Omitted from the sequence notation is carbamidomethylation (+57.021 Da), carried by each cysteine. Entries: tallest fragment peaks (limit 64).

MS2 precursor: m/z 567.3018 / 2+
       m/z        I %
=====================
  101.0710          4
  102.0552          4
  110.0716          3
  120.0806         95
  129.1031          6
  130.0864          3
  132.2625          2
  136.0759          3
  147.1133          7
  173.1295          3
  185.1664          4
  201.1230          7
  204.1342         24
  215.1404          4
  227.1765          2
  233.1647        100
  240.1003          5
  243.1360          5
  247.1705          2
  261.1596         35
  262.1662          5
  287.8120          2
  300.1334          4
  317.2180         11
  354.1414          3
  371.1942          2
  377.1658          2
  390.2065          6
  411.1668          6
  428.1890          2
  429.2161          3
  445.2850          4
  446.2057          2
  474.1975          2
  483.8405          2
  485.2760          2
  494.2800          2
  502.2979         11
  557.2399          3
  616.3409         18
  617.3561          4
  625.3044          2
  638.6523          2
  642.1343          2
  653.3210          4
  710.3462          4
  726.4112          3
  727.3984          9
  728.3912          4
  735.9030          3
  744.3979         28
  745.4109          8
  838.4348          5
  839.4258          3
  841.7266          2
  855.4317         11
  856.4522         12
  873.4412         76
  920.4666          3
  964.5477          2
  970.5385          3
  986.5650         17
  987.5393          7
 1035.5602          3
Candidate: FLEQNGQLGK
ID confidence: 99%
PTMs: none
Calculated monoisotopic mass: 1132.5877 Da
Share of listed intensity explained: 72%
Backbone bonds with an ion: 7 of 9
Protein's organism: Homo sapiens
Neutral mass: 1132.589 Da
Order not shown by the fragments: F1-L2, G6-Q7
Ion assignments: 147.1133 (y1) | 204.1342 (y2) | 317.2180 (y3) | 502.2979 (y5) | 616.3409 (y6) | 744.3979 (y7) | 873.4412 (y8) | 261.1596 (b2) | 390.2065 (b3) | 129.1031 (y1-H2O) | 130.0864 (y1-NH3) | 485.2760 (y5-NH3) | 243.1360 (y5-NH3++) | 855.4317 (y8-H2O) | 233.1647 (a2) | 371.1942 (internal LEQ) | 428.1890 (internal QNGQ) | 101.0710 (imm(Q)) | 102.0552 (imm(E)) | 120.0806 (imm(F))

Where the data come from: Taxonomy: Homo sapiens. The protease used was trypsin. Fragmentation type: HCD.